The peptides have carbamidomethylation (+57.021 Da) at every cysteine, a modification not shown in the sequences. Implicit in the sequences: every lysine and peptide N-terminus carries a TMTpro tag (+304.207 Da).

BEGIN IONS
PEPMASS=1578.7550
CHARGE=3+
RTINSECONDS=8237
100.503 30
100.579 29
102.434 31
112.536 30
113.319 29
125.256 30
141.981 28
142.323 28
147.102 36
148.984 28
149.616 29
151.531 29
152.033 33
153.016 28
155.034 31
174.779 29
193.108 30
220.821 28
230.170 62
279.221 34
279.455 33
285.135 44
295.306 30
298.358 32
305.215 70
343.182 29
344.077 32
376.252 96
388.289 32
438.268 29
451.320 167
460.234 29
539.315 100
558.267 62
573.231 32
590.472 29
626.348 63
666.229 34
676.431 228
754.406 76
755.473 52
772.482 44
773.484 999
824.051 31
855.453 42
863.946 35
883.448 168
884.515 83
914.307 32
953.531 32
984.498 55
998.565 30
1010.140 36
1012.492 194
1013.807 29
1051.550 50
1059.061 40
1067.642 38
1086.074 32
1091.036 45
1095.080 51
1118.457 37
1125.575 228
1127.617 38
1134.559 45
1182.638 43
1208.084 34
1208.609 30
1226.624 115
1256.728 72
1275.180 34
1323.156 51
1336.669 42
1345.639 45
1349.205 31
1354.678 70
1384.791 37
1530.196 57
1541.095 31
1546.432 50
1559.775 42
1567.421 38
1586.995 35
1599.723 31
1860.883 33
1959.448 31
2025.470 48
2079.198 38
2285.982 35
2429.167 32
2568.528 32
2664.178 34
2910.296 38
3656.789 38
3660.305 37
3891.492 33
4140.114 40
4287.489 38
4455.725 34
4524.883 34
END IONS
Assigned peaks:
451.320: y1
676.431: y3
773.484: y4
1256.728: y8
1384.791: y9
1059.061: y15 2+
1323.156: y19 2+
376.252: b1
539.315: b2
626.348: b3
754.406: b4
883.448: b5
1012.492: b6
1125.575: b7
1226.624: b8
1354.678: b9
755.473: y4-H2O
884.515: y5-NH3
998.565: y6-NH3
1086.074: y16-NH3 2+
1208.609: b8-H2O
1336.669: b9-H2O
855.453: a5
984.498: a6
285.135: int. HF
305.215: cleaved tag
Peptide candidates:
  AYSQEEITQGFEETGDTLY[Phospho]APYSTHFQLQNQPPQK: 0.45
  AYSQEEITQGFEETGDTLYAPY[Phospho]STHFQLQNQPPQK: 0.40
Protein: Retinoic acid-induced protein 3 (GPRC5A, Q8NFJ5)
Position in protein: 299-333
Measured neutral mass: 4733.243 Da

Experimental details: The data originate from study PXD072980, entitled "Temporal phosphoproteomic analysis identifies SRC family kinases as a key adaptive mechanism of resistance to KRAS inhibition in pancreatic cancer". The sample is from Homo sapiens. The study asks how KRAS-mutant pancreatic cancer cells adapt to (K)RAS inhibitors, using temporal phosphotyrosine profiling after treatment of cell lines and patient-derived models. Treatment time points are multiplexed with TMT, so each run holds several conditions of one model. The sample: strain: Panc 04.03; material: pancreatic cancer cells. Protease: trypsin. The mass spectrometer used was Orbitrap Exploris 480, with HCD as the fragmentation method.